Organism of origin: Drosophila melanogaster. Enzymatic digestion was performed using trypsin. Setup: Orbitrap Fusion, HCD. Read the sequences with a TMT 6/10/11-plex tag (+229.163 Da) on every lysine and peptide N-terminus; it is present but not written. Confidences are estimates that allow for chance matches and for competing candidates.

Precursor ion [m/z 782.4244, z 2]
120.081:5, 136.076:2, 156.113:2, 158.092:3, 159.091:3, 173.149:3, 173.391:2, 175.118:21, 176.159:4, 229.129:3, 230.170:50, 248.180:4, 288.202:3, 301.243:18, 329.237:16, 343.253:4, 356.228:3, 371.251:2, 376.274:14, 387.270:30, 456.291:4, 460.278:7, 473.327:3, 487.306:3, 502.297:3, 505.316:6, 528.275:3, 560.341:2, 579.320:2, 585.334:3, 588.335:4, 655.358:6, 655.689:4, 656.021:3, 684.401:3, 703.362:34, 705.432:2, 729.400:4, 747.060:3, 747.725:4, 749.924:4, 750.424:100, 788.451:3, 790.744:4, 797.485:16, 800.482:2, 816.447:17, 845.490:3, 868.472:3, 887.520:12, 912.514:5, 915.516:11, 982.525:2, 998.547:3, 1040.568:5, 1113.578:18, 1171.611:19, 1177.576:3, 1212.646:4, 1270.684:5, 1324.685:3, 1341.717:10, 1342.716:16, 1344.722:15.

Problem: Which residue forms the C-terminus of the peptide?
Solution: Arginine, i.e. R.

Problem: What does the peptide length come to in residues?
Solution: 11 residues long.

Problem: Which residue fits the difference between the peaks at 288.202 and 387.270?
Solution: The interval measures 99.068 and matches valine (V), residue mass 99.068.

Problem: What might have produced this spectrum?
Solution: VMQDLVM(+15.99)DVLR
Conf.: near certain
Other contenders: none

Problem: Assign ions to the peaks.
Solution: 175.118 [y1 +R] | 288.202 [y2 +L] | 387.270 [y3 +V] | 502.297 [y4 +D] | 329.237 [b1 +V] | 460.278 [b2 +M] | 588.335 [b3 +Q] | 703.362 [b4 +D] | 816.447 [b5 +L] | 915.516 [b6 +V] | 1177.576 [b8 +M(+15.99)D] | 158.092 [y1-NH3] | 585.334 [y5-CH4SO] | 684.401 [y6-CH4SO] | 797.485 [y7-CH4SO] | 912.514 [y8-CH4SO] | 1040.568 [y9-CH4SO] | 1171.611 [y10-CH4SO] | 998.547 [b7-CH4SO] | 1113.578 [b8-CH4SO] | 1212.646 [b9-CH4SO] | 301.243 [a1] | 560.341 [a3] | 788.451 [a5] | 887.520 [a6] | 750.424 [p-CH4SO^2+] | 230.170 [tag ion]

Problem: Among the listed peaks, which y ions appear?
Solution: y1, y2, y3 and y4.